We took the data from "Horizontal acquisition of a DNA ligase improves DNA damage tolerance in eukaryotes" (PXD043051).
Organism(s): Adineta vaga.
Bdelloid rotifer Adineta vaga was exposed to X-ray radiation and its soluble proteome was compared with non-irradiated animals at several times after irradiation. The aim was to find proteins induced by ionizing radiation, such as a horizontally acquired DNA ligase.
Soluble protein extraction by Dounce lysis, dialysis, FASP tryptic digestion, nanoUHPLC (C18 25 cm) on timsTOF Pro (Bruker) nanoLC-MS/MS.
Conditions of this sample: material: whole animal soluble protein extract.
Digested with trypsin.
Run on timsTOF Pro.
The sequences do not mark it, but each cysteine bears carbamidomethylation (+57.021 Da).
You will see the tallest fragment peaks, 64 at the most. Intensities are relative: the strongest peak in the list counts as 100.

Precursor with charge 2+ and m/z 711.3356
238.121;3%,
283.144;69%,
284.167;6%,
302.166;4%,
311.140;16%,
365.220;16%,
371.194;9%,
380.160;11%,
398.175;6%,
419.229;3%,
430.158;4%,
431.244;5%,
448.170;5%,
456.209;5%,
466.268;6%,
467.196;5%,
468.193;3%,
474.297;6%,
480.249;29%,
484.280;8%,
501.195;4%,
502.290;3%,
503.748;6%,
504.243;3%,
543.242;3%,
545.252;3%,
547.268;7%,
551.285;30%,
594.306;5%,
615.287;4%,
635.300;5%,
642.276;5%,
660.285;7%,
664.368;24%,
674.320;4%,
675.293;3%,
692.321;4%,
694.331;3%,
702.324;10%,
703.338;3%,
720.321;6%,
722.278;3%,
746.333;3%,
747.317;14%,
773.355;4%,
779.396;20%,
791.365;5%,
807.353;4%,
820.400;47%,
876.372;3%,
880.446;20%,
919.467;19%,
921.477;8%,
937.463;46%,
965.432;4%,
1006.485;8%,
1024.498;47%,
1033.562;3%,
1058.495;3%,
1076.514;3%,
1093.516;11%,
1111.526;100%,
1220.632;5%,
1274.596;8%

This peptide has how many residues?
Residue count: 13.

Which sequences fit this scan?
  FYSSGTDLADFAK [very strong, 99%]

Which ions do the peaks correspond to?
283.144 is a2, 311.140 is b2, 365.220 is y3, 380.160 is b3-H2O, 398.175 is b3, 467.196 is b4-H2O, 480.249 is y4, 503.748 is y10-H2O^2, 504.243 is y10-NH3^2, 547.268 is y11-H2O^2, 551.285 is y5, 664.368 is y6, 702.324 is precursor-H2O^2, 779.396 is y7, 880.446 is y8, 937.463 is y9, 1006.485 is y10-H2O, 1024.498 is y10, 1093.516 is y11-H2O, 1111.526 is y11, 1274.596 is y12

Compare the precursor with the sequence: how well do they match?
The theoretical m/z is 711.3328, which gives an error of +3.9 ppm.

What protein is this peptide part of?
ACB domain-containing protein (EDS130_LOCUS27383, A0A814ZBI5, Adineta ricciae), residues 189 to 201 (other genes whose proteins hold it: 4).